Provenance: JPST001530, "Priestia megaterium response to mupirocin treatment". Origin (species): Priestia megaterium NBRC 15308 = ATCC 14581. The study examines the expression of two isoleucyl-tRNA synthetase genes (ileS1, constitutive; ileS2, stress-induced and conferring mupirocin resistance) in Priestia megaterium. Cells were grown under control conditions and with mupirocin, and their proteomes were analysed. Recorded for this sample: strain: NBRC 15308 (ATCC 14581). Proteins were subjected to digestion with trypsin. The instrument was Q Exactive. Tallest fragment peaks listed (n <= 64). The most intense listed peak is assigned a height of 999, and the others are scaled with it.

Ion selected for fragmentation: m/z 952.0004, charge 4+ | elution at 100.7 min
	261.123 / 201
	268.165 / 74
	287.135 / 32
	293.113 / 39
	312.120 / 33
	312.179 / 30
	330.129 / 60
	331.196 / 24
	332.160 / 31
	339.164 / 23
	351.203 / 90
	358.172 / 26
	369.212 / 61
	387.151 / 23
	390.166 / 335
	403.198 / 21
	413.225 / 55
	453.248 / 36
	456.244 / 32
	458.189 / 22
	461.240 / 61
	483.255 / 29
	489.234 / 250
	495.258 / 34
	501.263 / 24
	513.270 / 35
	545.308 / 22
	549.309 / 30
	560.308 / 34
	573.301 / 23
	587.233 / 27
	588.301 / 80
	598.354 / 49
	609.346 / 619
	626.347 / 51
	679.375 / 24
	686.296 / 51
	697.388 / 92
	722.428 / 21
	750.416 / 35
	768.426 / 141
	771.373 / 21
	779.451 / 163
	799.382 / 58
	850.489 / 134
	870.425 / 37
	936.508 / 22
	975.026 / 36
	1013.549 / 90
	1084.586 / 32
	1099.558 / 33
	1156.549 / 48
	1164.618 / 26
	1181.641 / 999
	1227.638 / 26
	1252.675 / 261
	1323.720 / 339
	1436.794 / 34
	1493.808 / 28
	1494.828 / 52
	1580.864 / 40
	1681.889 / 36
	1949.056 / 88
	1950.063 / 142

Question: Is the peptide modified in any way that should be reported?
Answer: Modifications to report: none.

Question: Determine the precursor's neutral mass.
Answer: Multiplying (m/z − 1.00728) by 4 gives a neutral mass of 3803.972 Da.

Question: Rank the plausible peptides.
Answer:
1. GAEEAEVLATQGIPYEVVPGITSGIAAPAYAGIPVTHR (very high, 99%)

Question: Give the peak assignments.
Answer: int. PY = 261.123 | int. GIP = 268.165 | int. TQG = 287.135 | int. YE = 293.113 | int. AEE-H2O = 312.120 | y2 = 312.179 | int. AEE = 330.129 | int. PAY = 332.160 | int. ATQG = 358.172 | int. PGIT = 369.212 | b4 = 387.151 | int. PYE = 390.166 | int. APAY = 403.198 | y3 = 413.225 | int. PGITS = 456.244 | b5 = 458.189 | int. PYEV = 489.234 | y4-NH3 = 495.258 | int. PGITSG = 513.270 | int. PAYAGI = 573.301 | b6 = 587.233 | int. PYEVV = 588.301 | y5 = 609.346 | b7 = 686.296 | y6 = 722.428 | y7 = 779.451 | b8 = 799.382 | y8 = 850.489 | b9 = 870.425 | y20^2 = 975.026 | y9 = 1013.549 | y10 = 1084.586 | b12 = 1156.549 | y11-NH3 = 1164.618 | y11 = 1181.641 | y12 = 1252.675 | y13 = 1323.720 | y14 = 1436.794 | y15 = 1493.808 | y16 = 1580.864 | y17 = 1681.889 | y20 = 1949.056 | y20 13C = 1950.063

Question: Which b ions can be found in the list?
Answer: b4, b5, b6, b7, b8, b9 and b12.

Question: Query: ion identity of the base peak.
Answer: The peak at m/z 1181.641 is the ion y11, which here means the last 11 residues (PAYAGIPVTHR), charge 1+.

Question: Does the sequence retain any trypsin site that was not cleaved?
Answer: None were missed.